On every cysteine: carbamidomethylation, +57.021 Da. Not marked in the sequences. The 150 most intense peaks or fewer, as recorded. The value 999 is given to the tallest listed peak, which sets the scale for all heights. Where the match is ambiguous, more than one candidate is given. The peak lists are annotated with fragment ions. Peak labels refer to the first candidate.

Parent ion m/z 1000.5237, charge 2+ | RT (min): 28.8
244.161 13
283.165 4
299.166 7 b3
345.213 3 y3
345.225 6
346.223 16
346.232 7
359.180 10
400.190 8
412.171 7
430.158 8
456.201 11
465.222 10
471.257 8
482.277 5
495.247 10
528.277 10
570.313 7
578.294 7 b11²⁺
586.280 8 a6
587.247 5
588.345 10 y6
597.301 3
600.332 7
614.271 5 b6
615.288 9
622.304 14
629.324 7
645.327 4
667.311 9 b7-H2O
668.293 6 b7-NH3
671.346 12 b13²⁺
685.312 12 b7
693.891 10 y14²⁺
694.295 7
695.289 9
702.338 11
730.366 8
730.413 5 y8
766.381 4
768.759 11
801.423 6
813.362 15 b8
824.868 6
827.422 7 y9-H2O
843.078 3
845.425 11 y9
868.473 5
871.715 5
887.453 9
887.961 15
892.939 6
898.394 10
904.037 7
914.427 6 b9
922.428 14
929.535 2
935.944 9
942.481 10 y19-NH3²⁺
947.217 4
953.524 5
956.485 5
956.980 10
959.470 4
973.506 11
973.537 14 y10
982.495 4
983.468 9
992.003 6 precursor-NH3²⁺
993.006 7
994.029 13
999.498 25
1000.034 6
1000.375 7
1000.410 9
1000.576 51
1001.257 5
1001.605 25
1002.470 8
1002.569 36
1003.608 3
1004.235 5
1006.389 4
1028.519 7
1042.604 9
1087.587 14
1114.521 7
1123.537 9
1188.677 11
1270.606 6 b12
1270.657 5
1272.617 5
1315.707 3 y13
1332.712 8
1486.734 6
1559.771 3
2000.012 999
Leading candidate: VQAEADAQTIKDAAAATTPK
Match probability: 90%
Modified residues: none
Share of listed intensity explained: 9%
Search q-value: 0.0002
Species: Caulobacter vibrioides
Measured neutral mass: 1999.033 Da
Order not fixed by the main ion series: V1-A3, E4-D6, A15-T17, T18-K20

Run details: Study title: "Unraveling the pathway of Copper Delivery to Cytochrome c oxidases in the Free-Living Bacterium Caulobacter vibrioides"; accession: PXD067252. Sampled organism(s): Caulobacter vibrioides NA1000. Experimental condition: strain: NA1000; material: whole cells. Digested with trypsin. Spectra were acquired on timsTOF Pro.